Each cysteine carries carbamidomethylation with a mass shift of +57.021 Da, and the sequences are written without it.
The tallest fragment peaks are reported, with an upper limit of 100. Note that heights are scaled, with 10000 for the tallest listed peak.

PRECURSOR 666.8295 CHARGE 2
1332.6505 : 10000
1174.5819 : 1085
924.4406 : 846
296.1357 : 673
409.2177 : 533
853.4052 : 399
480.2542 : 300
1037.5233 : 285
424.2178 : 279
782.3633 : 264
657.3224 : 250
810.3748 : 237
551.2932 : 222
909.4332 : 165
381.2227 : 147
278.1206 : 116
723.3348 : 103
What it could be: {"TGHIAADGSVYNK": 0.99}
Elemental formula: C57H89N17O20 | Theoretical neutral mass: 1331.6470 Da | From protein: Hexokinase-1 (HXK1, P04806) | Location: 411-423 | Taxon: Saccharomyces cerevisiae
Peaks accounted for: 278.1206 is b3-H2O | 296.1357 is b3 | 381.2227 is a4 | 409.2177 is b4 | 424.2178 is y3 | 480.2542 is b5 | 551.2932 is b6 | 723.3348 is b8 | 782.3633 is y7 | 810.3748 is b9 | 853.4052 is y8 | 909.4332 is b10 | 924.4406 is y9 | 1037.5233 is y10 | 1174.5819 is y11 | 1332.6505 is precursor

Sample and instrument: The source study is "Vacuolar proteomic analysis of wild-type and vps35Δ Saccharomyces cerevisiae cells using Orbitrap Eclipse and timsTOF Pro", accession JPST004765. The sample under study is from Saccharomyces cerevisiae. Sample details: strain: BY4741; material: isolated vacuoles; genotype: wild type; time: stationary phase. Digest: trypsin.